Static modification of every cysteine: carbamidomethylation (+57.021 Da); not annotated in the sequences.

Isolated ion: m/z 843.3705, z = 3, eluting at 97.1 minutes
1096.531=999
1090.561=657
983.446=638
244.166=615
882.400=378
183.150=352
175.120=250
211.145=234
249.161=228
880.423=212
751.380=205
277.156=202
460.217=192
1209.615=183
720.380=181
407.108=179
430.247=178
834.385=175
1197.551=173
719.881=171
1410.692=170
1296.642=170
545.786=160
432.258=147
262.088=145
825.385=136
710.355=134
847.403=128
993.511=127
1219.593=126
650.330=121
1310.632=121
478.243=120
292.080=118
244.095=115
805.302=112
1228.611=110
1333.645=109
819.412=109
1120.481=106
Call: MCDVKPM[Oxidation]MWNEPLETGYWPK
Confidence in the match: possible, 45%
Also possible: MCDVKPMM[Oxidation]WNEPLETGYWPK, possible, 45%
Peak annotations under the best match: y2 = 244.166, y3 = 430.247, y5 = 650.330, y6 = 751.380, y7 = 880.423, y8 = 993.511, y9 = 1090.561, y9^2 = 545.786, y10 = 1219.593, y11 = 1333.645, b2 = 292.080, b3 = 407.108, internal-PM[Oxidation]MWNE = 805.302
Probably mixed in: LYNSILTGDYDSAVR, 2+, precursor 843.92. Ions: y1 = 175.120, b2 = 277.156, y4 = 432.258, y8 = 882.400, y9 = 983.446, y10 = 1096.531, y11 = 1209.615, y12 = 1296.642, y13 = 1410.692

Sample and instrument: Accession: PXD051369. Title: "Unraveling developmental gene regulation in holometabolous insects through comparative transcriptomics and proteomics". The specimen is from Bombyx mori. The sample: material: whole animal; time: pupa, day 3 post-pupation; stage: pupa. Proteolysis was carried out with trypsin. Fragmentation was carried out by HCD, with Orbitrap Exploris 480 as the instrument.